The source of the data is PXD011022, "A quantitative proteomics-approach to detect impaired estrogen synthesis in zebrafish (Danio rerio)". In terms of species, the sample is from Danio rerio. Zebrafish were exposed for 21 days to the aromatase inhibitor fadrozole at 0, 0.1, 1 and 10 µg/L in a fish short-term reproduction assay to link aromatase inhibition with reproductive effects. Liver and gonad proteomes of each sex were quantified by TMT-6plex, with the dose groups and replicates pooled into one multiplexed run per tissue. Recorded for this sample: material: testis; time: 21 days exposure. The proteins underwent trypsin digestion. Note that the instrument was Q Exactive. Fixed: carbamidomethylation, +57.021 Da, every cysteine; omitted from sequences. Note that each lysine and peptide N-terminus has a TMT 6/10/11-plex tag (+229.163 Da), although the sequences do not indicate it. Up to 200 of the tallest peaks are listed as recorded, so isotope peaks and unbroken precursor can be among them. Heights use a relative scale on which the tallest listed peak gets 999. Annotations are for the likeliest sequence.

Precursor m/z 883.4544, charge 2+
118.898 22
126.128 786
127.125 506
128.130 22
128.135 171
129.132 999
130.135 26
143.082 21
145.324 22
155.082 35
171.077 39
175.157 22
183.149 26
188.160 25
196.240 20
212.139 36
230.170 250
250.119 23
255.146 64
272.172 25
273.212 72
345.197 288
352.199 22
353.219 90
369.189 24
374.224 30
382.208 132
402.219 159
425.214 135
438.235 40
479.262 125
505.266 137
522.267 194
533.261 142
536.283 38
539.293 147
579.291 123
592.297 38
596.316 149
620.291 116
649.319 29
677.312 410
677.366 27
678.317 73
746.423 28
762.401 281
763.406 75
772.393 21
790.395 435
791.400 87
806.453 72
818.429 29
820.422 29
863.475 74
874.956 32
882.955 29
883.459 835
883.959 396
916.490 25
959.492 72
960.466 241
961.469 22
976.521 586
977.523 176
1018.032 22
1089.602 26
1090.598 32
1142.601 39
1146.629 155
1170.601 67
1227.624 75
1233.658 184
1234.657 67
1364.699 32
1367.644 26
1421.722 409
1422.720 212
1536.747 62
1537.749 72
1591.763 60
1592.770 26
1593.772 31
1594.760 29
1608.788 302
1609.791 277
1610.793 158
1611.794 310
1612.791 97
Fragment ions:
mz,ion
272.172,y2+ +PR
539.293,y5+ +PP(ox)G
596.316,y6+ +G
806.453,y8+ +PI
863.475,y9+ +G
976.521,y10+ +P(ox)
1089.602,y11+ +L
1146.629,y12+ +G
1233.658,y13+ +S
1364.699,y14+ +M
1421.722,y15+ +G
345.197,b1+ +D
402.219,b2+ +G
533.261,b3+ +M
620.291,b4+ +S
677.312,b5+ +G
790.395,b6+ +L
960.466,b8+ +P(ox)G
1170.601,b10+ +PI
1227.624,b11+ +G
255.146,y2-NH3+
425.214,y4-NH3+
522.267,y5-NH3+
579.291,y6-NH3+
959.492,y10-NH3+
772.393,b6-H2O+
374.224,a2+
505.266,a3+
592.297,a4+
649.319,a5+
762.401,a6+
1142.601,a10+
883.459,prec++
143.082,int P(ox)G-CO
155.082,int GP
171.077,int P(ox)G
438.235,int P(ox)GPIG
230.170,intact tag
126.128,tag reporter
127.125,tag reporter
128.130,tag reporter
128.135,tag reporter
129.132,tag reporter
130.135,tag reporter
678.317,b5+ iso1
763.406,a6+ iso1
791.400,b6+ iso1
883.959,prec++ iso1
961.469,b8+ iso1
977.523,y10+ iso1
1090.598,y11+ iso1
1234.657,y13+ iso1
1422.720,y15+ iso1
Candidates, best first:
1) DGMSGLP(ox)GPIGPP(ox)GPR - 75%